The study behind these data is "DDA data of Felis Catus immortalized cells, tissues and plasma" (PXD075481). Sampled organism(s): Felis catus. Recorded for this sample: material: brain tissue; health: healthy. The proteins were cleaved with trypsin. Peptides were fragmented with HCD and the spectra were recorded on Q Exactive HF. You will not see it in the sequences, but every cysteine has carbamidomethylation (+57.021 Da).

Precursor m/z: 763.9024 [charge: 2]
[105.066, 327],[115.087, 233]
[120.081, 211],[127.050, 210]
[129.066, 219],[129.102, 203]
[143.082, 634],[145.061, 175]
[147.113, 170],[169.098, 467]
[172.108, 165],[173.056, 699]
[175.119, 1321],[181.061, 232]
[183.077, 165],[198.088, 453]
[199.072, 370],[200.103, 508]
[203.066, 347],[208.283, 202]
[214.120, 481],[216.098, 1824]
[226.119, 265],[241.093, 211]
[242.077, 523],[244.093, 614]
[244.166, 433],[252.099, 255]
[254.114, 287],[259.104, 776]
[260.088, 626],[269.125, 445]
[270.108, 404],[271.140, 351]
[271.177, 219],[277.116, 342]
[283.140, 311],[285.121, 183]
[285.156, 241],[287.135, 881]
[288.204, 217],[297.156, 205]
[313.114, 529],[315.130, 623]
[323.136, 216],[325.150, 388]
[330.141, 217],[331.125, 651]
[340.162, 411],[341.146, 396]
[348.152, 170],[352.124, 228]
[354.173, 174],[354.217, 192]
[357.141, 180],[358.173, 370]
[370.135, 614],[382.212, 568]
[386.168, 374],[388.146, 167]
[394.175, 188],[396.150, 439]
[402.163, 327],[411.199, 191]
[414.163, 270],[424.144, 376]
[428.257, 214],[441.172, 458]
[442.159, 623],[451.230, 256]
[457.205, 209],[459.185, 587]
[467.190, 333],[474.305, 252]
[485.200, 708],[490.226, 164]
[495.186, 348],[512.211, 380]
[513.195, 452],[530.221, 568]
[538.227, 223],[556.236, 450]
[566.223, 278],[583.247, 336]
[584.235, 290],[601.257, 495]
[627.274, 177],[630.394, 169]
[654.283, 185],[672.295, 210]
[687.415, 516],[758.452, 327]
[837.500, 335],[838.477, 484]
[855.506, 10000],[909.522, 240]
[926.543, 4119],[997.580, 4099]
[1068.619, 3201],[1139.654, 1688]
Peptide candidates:
1. GDSQAAAAPAGGVSVLR [confident, 99%]
Calculated mass: 1525.7849 Da | Error: +3.5 ppm | Source protein: BTB domain-containing protein (KBTBD11, A0ABI7VX12) | Organism: Felis catus | Observed mass: 1525.790 Da
Marked peaks: {"int AA-CO": 115.087, "int AG": 129.066, "int AA": 143.082, "a2+": 145.061, "int AP": 169.098, "int QA-CO": 172.108, "b2+": 173.056, "y1+": 175.119, "int SQ-H2O": 198.088, "int QA": 200.103, "int DS": 203.066, "int AAA": 214.120, "int SQ": 216.098, "int PAG": 226.119, "b3-H2O+": 242.077, "b3+": 260.088, "int SQA-H2O": 269.125, "int QAA": 271.140, "y2-NH3+": 271.177, "int PAGG": 283.140, "int AAAA": 285.156, "int SQA": 287.135, "y2+": 288.204, "int APAG": 297.156, "int DSQ-H2O": 313.114, "int DSQ": 331.125, "int SQAA": 358.173, "b4-H2O+": 370.135, "int PAGGV": 382.212, "b4+": 388.146, "int DSQA": 402.163, "y9++": 428.257, "b5-H2O+": 441.172, "b5-NH3+": 442.159, "b5+": 459.185, "y4+": 474.305, "b6-H2O+": 512.211, "b6-NH3+": 513.195, "b6+": 530.221, "b7-H2O+": 583.247, "b7-NH3+": 584.235, "b7+": 601.257, "y6+": 630.394, "b8-H2O+": 654.283, "b8+": 672.295, "y7+": 687.415, "y8+": 758.452, "y9-H2O+": 837.500, "y9-NH3+": 838.477, "y9+": 855.506, "y10-NH3+": 909.522, "y10+": 926.543, "y11+": 997.580, "y12+": 1068.619, "y13+": 1139.654}